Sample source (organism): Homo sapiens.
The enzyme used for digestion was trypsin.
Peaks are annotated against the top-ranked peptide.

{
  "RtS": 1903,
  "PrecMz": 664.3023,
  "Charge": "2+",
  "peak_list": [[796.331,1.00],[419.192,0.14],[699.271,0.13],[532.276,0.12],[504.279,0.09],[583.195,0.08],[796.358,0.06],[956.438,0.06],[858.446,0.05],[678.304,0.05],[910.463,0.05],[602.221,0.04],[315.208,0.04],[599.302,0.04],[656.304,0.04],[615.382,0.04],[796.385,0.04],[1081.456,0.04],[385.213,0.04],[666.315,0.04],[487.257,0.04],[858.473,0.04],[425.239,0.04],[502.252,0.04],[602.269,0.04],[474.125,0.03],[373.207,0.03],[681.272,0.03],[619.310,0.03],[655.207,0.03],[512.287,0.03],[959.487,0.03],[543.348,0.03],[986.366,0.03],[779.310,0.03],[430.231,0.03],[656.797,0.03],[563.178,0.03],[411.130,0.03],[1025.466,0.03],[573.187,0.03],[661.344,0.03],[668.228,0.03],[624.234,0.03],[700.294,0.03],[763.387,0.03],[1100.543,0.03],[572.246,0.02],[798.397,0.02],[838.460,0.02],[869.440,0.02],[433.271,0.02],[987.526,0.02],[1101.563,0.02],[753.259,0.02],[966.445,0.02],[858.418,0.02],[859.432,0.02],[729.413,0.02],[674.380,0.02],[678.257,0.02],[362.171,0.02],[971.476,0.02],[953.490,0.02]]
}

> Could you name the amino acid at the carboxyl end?
Lysine, K.

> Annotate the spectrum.
ion	m/z
b3	362.171
b4	419.192
a5	504.279
b5	532.276
y4	602.221
y5-H2O	681.272
y5	699.271
y6-NH3	779.310
y6	796.331
y8	966.445
y9	1081.456

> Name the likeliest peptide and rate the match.
1. VFDGIPPPY(ph)DK	near certain

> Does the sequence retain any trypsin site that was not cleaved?
No missed cleavages.

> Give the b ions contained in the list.
b3, b4 and b5.

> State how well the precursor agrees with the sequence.
Against the calculated m/z of 664.3021, the error is +0.2 ppm.

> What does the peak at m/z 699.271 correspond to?
The signal at m/z 699.271 is annotated y5: the last 5 residues (PPYDK), charge 1+.